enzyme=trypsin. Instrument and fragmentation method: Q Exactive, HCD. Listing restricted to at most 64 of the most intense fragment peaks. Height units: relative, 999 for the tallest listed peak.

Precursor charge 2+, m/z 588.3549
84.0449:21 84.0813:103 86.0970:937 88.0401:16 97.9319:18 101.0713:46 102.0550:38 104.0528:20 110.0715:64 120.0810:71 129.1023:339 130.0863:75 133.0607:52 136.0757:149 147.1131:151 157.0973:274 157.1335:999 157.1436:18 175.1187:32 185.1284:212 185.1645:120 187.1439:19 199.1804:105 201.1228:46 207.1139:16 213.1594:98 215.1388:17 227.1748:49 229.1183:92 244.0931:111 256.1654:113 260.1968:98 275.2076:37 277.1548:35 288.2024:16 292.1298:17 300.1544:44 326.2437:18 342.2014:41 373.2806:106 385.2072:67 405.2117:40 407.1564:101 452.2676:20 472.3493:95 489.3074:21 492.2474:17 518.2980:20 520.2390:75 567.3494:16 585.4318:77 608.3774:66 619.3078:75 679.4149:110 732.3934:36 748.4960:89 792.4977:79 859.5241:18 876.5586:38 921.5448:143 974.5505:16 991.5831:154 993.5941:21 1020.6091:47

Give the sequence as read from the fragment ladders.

Given a precursor m/z of 588.3549 and a charge of 2+, the neutral mass equals 1174.695 Da.

In the y series, reading runs from the C-terminus and begins at water plus a proton (19.018):
y1 147.1131: +128.0953 = K
y2 260.1968: +113.0837 = L/I
y3 373.2806: +113.0838 = L/I
y4 472.3493: +99.0687 = V
y5 585.4318: +113.0825 = L/I
y6 748.4960: +163.0642 = Y
y7 876.5586: +128.0626 = Q
y8 991.5831: +115.0245 = D
Intact peptide (MH+) less the final y ion: 184.12 = a gap that may be A + L/I (this step gives no order)

b series, N-terminal residue first, counted from a proton (1.007):
b2 185.1284: +184.1211 = a gap that may be A + L/I (this step gives no order)
b3 300.1544: +115.0260 = D

Partial sequence: {184.1211}DQYLVLLK. Read L as L or I.

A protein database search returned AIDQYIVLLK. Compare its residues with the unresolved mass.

- AI: calculated 184.121, observed 184.1211
Total: 1174.696 Da calculated, 1174.695 Da from the precursor.

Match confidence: confident, 99%
Peak annotations:
ion	m/z
Q-NH3 immonium	84.0449
K-NH3 immonium	84.0813
L/I immonium	86.0970
D immonium	88.0401
Q immonium	101.0713
y1-H2O	129.1023
y1-NH3	130.0863
Y immonium	136.0757
y1	147.1131
a2	157.1335
b2	185.1284
int(IV-CO)	185.1645
int(LL-CO)	199.1804
int(ID-CO)	201.1228
int(IV)	213.1594
int(LL)	227.1748
int(ID)	229.1183
int(DQ)	244.0931
y2	260.1968
int(YI)	277.1548
int(QY)	292.1298
b3	300.1544
int(IVL)	326.2437
y3	373.2806
int(QYI)	405.2117
int(DQY)	407.1564
y4	472.3493
int(YIVL)	489.3074
int(IDQY)	520.2390
y5	585.4318
y6	748.4960
y7-NH3	859.5241
y7	876.5586
y8-NH3	974.5505
y8	991.5831